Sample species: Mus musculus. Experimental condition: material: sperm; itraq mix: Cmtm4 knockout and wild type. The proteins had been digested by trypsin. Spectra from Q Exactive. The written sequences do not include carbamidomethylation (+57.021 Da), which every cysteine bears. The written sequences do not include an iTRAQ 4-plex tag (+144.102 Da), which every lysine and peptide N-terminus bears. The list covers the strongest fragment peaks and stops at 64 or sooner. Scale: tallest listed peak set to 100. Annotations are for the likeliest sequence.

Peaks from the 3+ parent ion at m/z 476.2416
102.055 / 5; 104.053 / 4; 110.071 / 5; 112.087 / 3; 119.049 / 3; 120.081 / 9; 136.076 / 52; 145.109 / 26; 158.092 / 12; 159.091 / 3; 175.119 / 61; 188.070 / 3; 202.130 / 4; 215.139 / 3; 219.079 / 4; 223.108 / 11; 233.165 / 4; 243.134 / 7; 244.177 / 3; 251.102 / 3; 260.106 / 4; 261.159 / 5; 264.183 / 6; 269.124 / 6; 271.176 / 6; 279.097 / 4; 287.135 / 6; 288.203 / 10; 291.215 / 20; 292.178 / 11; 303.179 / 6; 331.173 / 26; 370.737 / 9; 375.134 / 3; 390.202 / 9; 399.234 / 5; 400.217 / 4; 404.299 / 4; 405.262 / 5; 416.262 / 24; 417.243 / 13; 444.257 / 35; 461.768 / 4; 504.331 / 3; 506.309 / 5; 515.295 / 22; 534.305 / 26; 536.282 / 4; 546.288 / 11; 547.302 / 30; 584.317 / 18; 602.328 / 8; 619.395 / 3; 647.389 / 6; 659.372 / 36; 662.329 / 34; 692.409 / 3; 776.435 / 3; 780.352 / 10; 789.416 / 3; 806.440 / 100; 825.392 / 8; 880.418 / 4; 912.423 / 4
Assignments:
  175.119 y1 +R
  288.203 y2 +L
  416.262 y3 +Q
  547.302 y4 +M
  662.329 y5 +D
  825.392 y6 +Y
  912.423 y7 +S
  202.130 b1 +G
  331.173 b2 +E
  444.257 b3 +L
  515.295 b4 +A
  602.328 b5 +S
  880.418 b7 +YD
  158.092 y1-NH3
  271.176 y2-NH3
  399.234 y3-NH3
  584.317 b5-H2O
  303.179 a2
  215.139 internal EL-CO
  223.108 internal SY-CO
  243.134 internal EL
  251.102 internal SY
  260.106 internal MQ
  279.097 internal YD
  375.134 internal DMQ
  102.055 immonium E
  104.053 immonium M
  112.087 immonium R-NH3
  136.076 immonium Y
  145.109 whole tag
Peptide candidates:
* GELASYDMQLR - 0.99
Formula: C58[13C]3H99N16[15N]O20S; Backbone bonds with an ion: 10 of 10; Protein match: Isocitrate dehydrogenase [NAD] subunit, mitochondrial (Idh3b, Q91VA7); Taxon: Mus musculus; Residues the ladder does not order: none